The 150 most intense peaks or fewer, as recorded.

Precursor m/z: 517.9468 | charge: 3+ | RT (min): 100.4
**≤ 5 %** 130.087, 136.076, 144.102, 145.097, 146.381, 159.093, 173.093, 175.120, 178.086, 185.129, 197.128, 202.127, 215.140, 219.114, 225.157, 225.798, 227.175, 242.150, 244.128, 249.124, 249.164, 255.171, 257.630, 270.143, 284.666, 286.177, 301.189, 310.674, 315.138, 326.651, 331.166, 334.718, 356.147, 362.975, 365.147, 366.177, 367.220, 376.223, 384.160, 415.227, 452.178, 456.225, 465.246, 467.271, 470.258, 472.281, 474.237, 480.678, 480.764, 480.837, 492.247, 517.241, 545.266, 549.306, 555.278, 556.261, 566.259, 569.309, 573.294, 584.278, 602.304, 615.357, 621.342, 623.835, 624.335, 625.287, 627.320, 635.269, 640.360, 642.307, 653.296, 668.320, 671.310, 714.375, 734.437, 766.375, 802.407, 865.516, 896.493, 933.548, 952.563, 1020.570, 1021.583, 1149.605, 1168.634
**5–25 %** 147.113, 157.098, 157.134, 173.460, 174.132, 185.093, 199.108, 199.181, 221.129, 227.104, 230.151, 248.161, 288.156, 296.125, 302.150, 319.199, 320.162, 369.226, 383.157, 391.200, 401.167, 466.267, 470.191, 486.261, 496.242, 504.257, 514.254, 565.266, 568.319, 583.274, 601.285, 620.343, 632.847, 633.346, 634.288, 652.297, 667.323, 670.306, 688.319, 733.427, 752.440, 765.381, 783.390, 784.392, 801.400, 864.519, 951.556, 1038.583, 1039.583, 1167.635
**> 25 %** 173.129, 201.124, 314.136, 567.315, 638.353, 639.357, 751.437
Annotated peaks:
y1-NH3: 130.087
internal AT-CO: 145.097
y1: 147.113
internal SP-CO: 157.098
internal LA-CO: 157.134
internal AT: 173.093
a2: 173.129
a2 M+1: 174.132
internal SP: 185.093
internal LA: 185.129
internal PE-CO: 199.108
internal LL-CO: 199.181
b2: 201.124
b2 M+1: 202.127
internal FA: 219.114
internal TF-CO: 221.129
internal PE: 227.104
internal LL: 227.175
y2-H2O: 230.151
y2: 248.161
internal TF: 249.124
y2 M+1: 249.164
b3-H2O: 270.143
internal LAT: 286.177
b3: 288.156
internal SPE-H2O: 296.125
y3-H2O: 301.189
internal ATF-H2O: 302.150
y6-H2O^2: 310.674
internal SPE: 314.136
internal SPE M+1: 315.138
y3: 319.199
internal ATF: 320.162
y7-H2O^2: 367.220
y7^2: 376.223
internal ATFA: 391.200
internal SPES: 401.167
y4: 466.267
y4 M+1: 467.271
a5: 486.261
b5-H2O: 496.242
b5: 514.254
y5-H2O: 549.306
y5: 567.315
y5 M+1: 568.319
a6: 573.294
b6-H2O: 583.274
b6-H2O M+1: 584.278
b6: 601.285
y6-H2O: 620.343
y6-H2O M+1: 621.342
y12-H2O^2: 623.835
y12-H2O^2 M+1: 624.335
y12^2: 632.847
y12^2 M+1: 633.346
y6: 638.353
y6 M+1: 639.357
y6 M+2: 640.360
b7-H2O: 670.306
b7-H2O M+1: 671.310
b7: 688.319
y7-H2O: 733.427
y7-H2O M+1: 734.437
y7: 751.437
y7 M+1: 752.440
b8-H2O: 783.390
b8-H2O M+1: 784.392
b8: 801.400
b8 M+1: 802.407
y8: 864.519
y8 M+1: 865.516
y9-H2O: 933.548
y9: 951.556
y9 M+1: 952.563
y10-H2O: 1020.570
y10-H2O M+1: 1021.583
y10: 1038.583
y10 M+1: 1039.583
y11: 1167.635
y11 M+1: 1168.634
ID: SLSPESSLLATFATK
Probability: 0.99
Calculated monoisotopic mass: 1550.8192 Da
Precursor mass error: -0.4 ppm
Explained intensity: 80%
Protein: Laminin subunit alpha-1 (Lama1, P19137)
Location: 2510-2524
Taxon: Mus musculus
Order taken from the database: S1-L2

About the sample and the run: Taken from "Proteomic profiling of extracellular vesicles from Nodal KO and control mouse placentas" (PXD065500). Species of origin: Mus musculus. The sample: material: placental extracellular vesicles; time: embryonic day 10.5; extract: size exclusion chromatography EVs, gel band. The protease here was trypsin. Spectra from Orbitrap Fusion.